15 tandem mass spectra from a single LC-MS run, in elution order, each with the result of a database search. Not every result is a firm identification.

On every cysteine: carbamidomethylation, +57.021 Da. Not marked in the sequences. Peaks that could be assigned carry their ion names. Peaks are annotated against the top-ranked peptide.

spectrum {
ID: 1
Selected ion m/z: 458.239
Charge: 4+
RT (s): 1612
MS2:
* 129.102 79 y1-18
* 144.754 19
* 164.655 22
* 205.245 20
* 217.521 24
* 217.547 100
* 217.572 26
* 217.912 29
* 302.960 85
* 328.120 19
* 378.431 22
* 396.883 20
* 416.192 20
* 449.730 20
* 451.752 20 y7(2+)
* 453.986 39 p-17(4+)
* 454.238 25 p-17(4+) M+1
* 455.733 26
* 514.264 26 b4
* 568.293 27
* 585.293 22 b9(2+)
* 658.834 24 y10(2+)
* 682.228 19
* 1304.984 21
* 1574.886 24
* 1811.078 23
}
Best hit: EREVEERLQKEQEK
Chance of being right: 60%
Other possibilities: none

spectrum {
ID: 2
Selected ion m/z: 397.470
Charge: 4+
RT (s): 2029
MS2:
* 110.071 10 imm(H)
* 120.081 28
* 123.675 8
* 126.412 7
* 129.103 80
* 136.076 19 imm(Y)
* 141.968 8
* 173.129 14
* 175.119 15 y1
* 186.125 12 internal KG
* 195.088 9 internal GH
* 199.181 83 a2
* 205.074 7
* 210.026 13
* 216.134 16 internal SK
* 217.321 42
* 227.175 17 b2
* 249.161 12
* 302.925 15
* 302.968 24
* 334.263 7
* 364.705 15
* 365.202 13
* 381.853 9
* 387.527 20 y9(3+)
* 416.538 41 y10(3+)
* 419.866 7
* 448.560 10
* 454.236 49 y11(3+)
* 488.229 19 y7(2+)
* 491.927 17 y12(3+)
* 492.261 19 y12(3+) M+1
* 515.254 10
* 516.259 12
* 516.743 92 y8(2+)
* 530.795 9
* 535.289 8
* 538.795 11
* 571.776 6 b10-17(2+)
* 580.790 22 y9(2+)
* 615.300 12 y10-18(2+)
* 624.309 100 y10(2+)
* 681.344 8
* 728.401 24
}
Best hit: LLLSKGHSCYRPR
Chance of being right: 99%
Other possibilities: none
Elemental formula: C69H115N23O18S
Calculated monoisotopic mass: 1585.8511 Da
Backbone bonds with an ion: 7 of 12
Order taken from the database: H7-P12

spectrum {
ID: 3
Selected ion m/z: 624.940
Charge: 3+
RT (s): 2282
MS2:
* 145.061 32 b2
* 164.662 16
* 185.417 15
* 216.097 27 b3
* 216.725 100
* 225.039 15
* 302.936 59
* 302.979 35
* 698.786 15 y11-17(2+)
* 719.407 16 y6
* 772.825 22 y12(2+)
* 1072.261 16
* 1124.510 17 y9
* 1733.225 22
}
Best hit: SGAIMCENCMTTNQKK
Chance of being right: 90%
Other possibilities: none
Elemental formula: C72H125N23O27S4
Calculated monoisotopic mass: 1871.7998 Da
Backbone bonds with an ion: 5 of 15
Order taken from the database: S1-G2, M5-E7, N8-M10, T11-K16

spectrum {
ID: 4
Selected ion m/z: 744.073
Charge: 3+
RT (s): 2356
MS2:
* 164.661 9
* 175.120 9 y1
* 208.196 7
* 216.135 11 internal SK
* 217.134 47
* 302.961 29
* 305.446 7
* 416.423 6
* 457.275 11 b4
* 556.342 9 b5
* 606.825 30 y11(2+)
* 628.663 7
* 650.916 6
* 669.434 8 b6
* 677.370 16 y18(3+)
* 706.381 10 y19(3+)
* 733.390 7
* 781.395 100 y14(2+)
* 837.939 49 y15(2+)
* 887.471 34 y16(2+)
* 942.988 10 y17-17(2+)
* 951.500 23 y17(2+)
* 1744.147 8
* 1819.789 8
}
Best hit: LSKQVLPHDSLPANSQPSRR
Chance of being right: 90%
Other possibilities: none
Elemental formula: C95H160N32O30
Calculated monoisotopic mass: 2229.1978 Da
Backbone bonds with an ion: 8 of 19
Order taken from the database: P7-D9, S10-R19

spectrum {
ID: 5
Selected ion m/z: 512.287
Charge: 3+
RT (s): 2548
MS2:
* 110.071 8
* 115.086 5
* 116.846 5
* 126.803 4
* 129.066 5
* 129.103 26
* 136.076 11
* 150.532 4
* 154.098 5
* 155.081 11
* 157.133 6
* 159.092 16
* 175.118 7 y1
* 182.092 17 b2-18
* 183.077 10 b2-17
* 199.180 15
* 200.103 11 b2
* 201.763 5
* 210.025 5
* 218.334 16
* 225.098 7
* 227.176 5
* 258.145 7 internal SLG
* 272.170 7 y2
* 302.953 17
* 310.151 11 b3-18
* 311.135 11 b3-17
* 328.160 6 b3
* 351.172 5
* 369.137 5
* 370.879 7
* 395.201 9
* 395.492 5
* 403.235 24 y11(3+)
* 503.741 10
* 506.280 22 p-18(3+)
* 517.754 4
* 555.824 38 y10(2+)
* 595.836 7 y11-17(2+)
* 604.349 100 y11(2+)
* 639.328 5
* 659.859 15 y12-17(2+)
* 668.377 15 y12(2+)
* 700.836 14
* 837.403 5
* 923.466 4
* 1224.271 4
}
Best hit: QAQPPQSLSLGRPR
Chance of being right: 90%
Other possibilities: none
Elemental formula: C65H111N23O20
Calculated monoisotopic mass: 1533.8376 Da
Backbone bonds with an ion: 5 of 13
Order taken from the database: Q1-A2, P5-R12

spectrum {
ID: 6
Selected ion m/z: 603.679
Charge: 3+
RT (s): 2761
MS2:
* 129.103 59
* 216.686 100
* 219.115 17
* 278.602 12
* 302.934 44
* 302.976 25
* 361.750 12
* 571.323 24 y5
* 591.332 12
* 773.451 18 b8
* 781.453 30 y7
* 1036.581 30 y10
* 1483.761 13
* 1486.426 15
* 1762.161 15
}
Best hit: KASSTAKVPASPLPGLER
Chance of being right: 60%
Other possibilities: none

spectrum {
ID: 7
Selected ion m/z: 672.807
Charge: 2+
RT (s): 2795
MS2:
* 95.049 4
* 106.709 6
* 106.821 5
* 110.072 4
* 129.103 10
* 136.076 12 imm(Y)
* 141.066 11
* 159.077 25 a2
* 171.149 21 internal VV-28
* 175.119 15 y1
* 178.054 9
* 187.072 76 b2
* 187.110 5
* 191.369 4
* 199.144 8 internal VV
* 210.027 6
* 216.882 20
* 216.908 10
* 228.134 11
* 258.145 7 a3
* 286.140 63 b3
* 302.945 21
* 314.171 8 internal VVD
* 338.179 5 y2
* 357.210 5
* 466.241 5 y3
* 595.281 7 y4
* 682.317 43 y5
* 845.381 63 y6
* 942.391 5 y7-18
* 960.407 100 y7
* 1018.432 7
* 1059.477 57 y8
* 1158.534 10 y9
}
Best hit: GEVVDYSEQYR
Chance of being right: 99%
Other possibilities: none
Elemental formula: C58H85N15O22
Calculated monoisotopic mass: 1343.5994 Da
Backbone bonds with an ion: 9 of 10
Order taken from the database: G1-E2

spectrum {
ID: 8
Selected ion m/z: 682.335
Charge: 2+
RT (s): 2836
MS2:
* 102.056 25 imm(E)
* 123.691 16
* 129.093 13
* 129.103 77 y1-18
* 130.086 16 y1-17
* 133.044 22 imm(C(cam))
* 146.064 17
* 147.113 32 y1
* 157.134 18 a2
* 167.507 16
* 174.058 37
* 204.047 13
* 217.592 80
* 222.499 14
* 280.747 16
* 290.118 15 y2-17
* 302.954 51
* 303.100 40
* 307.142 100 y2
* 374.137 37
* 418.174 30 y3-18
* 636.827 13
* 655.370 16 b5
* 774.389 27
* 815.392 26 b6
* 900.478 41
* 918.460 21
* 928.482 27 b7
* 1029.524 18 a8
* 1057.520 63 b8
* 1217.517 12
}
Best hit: ALRWQCIECK
Chance of being right: 99%
Other possibilities: none
Elemental formula: C58H94N18O16S2
Calculated monoisotopic mass: 1362.6537 Da
Backbone bonds with an ion: 5 of 9
Order taken from the database: A1-Q5

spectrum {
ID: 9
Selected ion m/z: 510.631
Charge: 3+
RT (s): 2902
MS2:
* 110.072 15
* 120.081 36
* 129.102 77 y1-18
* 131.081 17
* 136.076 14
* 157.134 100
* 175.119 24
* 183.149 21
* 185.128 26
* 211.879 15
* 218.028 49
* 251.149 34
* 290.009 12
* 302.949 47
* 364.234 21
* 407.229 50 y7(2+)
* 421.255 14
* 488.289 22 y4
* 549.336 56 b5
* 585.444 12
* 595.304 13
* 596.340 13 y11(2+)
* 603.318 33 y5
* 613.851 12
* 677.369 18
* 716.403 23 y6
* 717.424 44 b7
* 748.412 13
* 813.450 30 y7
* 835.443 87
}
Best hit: [Gln->pyro-Glu]-QVKPLPAPLDGQRK
Chance of being right: 90%
Other possibilities: none
Elemental formula: C69H116N20O19
Calculated monoisotopic mass: 1528.8726 Da
Backbone bonds with an ion: 6 of 13
Order taken from the database: Q1-K3, P4-L5, P6-A7, G11-K14

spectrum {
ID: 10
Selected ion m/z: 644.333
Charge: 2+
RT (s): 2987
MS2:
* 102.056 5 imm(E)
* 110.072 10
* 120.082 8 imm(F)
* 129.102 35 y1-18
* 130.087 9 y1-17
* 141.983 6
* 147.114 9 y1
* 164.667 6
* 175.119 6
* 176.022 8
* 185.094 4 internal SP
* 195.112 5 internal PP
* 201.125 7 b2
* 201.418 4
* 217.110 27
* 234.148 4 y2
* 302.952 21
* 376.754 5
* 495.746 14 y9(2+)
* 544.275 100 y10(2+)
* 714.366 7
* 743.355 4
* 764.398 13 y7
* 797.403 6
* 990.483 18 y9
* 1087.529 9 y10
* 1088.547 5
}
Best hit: ISPPEPQSFASK
Chance of being right: 90%
Other possibilities: none
Elemental formula: C58H90N14O19
Calculated monoisotopic mass: 1286.6507 Da
Backbone bonds with an ion: 5 of 11
Order taken from the database: I1-S2, P4-E5, P6-A10

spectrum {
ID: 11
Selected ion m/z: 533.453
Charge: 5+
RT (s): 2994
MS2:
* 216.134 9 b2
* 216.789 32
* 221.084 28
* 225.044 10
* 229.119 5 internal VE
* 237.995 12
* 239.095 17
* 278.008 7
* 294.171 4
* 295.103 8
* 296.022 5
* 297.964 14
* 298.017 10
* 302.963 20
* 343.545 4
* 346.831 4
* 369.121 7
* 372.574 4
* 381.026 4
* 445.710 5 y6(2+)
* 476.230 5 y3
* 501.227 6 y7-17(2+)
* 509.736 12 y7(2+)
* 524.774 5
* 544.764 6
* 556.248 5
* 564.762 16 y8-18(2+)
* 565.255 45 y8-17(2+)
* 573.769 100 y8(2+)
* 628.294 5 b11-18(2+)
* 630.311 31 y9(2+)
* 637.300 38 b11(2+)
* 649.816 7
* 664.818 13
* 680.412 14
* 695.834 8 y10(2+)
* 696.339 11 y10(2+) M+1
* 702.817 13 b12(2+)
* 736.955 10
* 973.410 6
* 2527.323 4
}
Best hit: SKEEQEKVEADMIQQREEWDR
Chance of being right: 90%
Other possibilities: none
Elemental formula: C110H175N33O42S
Calculated monoisotopic mass: 2662.2293 Da
Backbone bonds with an ion: 7 of 20
Order taken from the database: S1-K2, E3-D11, R16-E18, W19-R21

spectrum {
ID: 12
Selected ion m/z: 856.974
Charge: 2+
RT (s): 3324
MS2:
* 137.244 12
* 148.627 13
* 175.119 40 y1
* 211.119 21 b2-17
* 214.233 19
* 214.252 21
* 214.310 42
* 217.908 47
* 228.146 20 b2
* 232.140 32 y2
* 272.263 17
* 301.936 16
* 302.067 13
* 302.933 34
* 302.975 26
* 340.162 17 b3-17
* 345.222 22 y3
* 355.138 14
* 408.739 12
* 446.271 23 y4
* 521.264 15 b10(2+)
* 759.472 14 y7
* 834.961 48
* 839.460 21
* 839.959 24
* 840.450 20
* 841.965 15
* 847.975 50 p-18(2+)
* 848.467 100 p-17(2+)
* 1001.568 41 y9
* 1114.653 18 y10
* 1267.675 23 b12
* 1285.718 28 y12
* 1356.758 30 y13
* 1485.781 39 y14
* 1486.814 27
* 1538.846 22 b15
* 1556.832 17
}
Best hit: AREAGNINQSLLTLGR
Chance of being right: 99%
Other possibilities: none
Elemental formula: C71H125N25O24
Calculated monoisotopic mass: 1711.9329 Da
Backbone bonds with an ion: 11 of 15
Order taken from the database: A1-R2, G5-N6, N8-Q9

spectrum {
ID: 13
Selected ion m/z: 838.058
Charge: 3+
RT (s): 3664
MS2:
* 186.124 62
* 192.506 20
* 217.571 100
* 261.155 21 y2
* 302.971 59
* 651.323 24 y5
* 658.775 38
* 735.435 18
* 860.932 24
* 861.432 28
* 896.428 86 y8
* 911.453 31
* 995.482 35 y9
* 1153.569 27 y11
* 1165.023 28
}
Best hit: ALPGLSKQEDCCGTVGTSWGFNK
Chance of being right: 60%
Other possibilities: none

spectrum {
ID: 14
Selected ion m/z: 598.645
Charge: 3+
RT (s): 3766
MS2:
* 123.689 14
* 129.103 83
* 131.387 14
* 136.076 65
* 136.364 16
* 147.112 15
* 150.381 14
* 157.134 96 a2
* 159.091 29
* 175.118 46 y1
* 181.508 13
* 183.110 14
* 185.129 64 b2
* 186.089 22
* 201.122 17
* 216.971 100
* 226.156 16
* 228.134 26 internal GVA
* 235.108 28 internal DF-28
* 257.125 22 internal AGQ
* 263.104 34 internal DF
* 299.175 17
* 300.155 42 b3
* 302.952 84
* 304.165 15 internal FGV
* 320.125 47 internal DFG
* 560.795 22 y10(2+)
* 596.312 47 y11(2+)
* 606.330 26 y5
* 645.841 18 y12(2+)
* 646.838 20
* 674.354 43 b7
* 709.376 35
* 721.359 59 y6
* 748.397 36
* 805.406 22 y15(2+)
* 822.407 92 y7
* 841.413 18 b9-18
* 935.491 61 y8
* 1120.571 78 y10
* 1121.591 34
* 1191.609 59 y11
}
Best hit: LADFGVAGQLTDTMAKR
Chance of being right: 99%
Other possibilities: none
Elemental formula: C77H128N22O25S
Calculated monoisotopic mass: 1792.9142 Da
Backbone bonds with an ion: 10 of 16
Order taken from the database: L1-A2, F4-G5, G8-Q9, T13-K16

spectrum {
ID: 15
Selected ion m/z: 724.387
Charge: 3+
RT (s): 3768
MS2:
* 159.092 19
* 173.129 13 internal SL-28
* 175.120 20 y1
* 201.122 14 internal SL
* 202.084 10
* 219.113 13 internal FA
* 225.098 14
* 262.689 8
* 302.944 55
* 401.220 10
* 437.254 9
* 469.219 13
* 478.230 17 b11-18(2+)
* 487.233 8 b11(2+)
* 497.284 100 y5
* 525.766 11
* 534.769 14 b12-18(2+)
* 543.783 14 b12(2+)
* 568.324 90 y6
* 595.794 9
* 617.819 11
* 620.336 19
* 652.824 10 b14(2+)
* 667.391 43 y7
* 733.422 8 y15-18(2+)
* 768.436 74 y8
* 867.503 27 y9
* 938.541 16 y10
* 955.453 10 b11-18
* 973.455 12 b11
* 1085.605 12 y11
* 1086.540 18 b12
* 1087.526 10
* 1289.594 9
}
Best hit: EAAGKSSGPTSLFAVTVAPPGAR
Chance of being right: 90%
Other possibilities: none
Elemental formula: C95H155N27O31
Calculated monoisotopic mass: 2170.1382 Da
Backbone bonds with an ion: 9 of 22
Order taken from the database: E1-S11, P19-A22

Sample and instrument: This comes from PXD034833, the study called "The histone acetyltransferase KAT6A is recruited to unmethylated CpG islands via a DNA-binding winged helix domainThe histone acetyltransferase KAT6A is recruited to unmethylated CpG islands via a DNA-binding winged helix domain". Material from Homo sapiens was analysed. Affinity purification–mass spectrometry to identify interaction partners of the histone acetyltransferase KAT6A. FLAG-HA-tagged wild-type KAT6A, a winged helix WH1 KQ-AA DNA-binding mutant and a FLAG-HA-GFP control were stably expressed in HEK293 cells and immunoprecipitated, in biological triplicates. Sample details: strain: HEK293; material: cells; extract: FLAG immunoprecipitation. The digest was prepared with trypsin. Fragment spectra were generated by HCD and measured on Q Exactive HF.